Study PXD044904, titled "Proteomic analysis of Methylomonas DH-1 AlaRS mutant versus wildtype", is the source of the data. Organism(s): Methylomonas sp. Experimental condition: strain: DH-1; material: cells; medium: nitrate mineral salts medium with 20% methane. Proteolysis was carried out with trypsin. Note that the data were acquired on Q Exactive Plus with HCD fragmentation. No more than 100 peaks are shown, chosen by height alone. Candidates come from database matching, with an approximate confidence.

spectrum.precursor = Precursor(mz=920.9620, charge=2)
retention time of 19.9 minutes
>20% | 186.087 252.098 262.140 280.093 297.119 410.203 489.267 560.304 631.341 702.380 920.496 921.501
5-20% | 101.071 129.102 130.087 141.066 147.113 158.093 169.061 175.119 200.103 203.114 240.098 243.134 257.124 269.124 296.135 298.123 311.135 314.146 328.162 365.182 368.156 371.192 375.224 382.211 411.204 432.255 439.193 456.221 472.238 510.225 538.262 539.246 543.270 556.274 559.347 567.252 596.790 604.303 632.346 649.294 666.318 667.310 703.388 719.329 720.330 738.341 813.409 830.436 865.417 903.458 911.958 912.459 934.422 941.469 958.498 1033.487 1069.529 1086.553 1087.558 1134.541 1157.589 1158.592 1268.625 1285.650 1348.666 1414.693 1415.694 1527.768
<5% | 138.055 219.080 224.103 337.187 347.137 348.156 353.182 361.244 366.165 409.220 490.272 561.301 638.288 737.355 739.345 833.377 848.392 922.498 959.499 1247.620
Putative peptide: no confident match
Measured neutral mass: 1839.909 Da